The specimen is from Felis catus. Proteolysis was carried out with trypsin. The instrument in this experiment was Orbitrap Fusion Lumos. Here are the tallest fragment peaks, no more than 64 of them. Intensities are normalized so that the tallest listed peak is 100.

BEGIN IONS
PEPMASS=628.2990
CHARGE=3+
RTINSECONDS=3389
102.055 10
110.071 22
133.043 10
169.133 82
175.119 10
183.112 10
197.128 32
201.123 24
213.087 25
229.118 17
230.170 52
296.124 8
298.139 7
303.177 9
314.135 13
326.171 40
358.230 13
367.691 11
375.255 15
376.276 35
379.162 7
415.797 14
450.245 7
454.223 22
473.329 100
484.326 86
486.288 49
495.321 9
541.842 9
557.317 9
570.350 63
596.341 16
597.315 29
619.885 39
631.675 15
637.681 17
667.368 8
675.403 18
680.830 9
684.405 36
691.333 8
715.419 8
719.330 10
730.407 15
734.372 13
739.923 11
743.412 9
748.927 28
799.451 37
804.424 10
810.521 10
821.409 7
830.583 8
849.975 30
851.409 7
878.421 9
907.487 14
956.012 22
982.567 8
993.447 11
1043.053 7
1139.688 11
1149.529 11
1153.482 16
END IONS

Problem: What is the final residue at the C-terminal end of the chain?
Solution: The residue is arginine (R).

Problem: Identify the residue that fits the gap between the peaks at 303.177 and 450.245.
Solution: gap=147.068; residue=phenylalanine (F); residue mass=147.068

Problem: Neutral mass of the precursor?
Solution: Applying (m/z − 1.00728) × 3 yields 1881.875 Da.

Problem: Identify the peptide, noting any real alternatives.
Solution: (+229.16)-QQPFC(+57.02)DGSHFFQR
Assignment confidence: confident, 99%
Also possible: none

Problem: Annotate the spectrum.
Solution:
ion	m/z
whole tag	230.170
b2	486.288
y4	597.315
immonium H	110.071
y9	1153.482
b4	730.407
y5	734.372
b1	358.230
y5(2+)	367.691
b8	1149.529
y8	993.447
y1	175.119
immonium C(cam)	133.043
y7	878.421
y2	303.177
y3	450.245
y6	821.409

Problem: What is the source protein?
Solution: MLLT6, PHD finger containing (A0ABI7YNF9), residues 75 to 87; it is shared, with other genes numbering 1.

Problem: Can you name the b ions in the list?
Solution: b1, b2, b4 and b8.

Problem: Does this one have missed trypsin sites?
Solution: No missed sites.

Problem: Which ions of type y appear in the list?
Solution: y1, y2, y3, y4, y5, y6, y7, y8 and y9.